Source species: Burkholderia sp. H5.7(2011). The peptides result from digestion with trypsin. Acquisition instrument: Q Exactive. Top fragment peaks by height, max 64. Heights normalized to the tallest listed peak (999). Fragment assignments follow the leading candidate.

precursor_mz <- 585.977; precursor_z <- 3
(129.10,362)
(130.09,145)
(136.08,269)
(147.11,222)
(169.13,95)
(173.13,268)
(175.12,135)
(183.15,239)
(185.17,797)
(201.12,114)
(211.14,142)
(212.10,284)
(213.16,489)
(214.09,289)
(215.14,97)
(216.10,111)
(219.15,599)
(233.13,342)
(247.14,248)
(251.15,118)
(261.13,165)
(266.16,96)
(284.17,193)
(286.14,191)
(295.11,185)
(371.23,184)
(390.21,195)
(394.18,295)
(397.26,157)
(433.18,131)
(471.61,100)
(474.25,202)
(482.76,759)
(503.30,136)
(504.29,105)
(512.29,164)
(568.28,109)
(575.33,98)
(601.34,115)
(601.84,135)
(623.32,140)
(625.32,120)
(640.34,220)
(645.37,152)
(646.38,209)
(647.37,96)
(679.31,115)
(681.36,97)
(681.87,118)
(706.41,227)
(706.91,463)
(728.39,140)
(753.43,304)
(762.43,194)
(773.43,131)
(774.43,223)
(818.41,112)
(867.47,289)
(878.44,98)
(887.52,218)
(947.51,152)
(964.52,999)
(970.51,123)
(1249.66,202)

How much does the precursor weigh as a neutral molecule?
Using (m/z − 1.00728) × 3, the mass is 1754.909 Da.

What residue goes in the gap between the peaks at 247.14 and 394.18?
Here the gap is 147.04, a match for methionine (M) with oxidation with its residue mass of 147.04.

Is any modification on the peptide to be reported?
Yes, it has oxidation on M3.

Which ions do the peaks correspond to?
{"y1 +K": 147.11, "y2 +H": 284.17, "y3 +L": 397.26, "y4 +D": 512.29, "y5 +Q": 640.34, "y6 +L": 753.43, "y7 +N": 867.47, "y8 +P": 964.52, "y8(2+)": 482.76, "y11 +DGL": 1249.66, "y11(2+)": 625.32, "y12(2+) +L": 681.87, "b2 +VF": 247.14, "b3 +M(ox)": 394.18, "b6 +LDG": 679.31, "y1-H2O": 129.10, "y1-NH3": 130.09, "y2-H2O": 266.16, "y5-NH3": 623.32, "y8-NH3": 947.51, "y8-NH3(2+)": 474.25, "a2": 219.15, "internal LDG": 286.14, "internal M(ox)LDG": 433.18, "internal PNLQD": 568.28, "internal PNLQDL": 681.36}

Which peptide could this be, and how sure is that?
VFM(ox)LDGLPNLQDLHK
Chance of being right: 99%
Close rivals: -
Probably co-isolated: VLEPLADKLQAALGASR (3+, m/z 584.67): y1 175.12, b2 213.16, y4 390.21, y5 503.30, y7 645.37, y8 773.43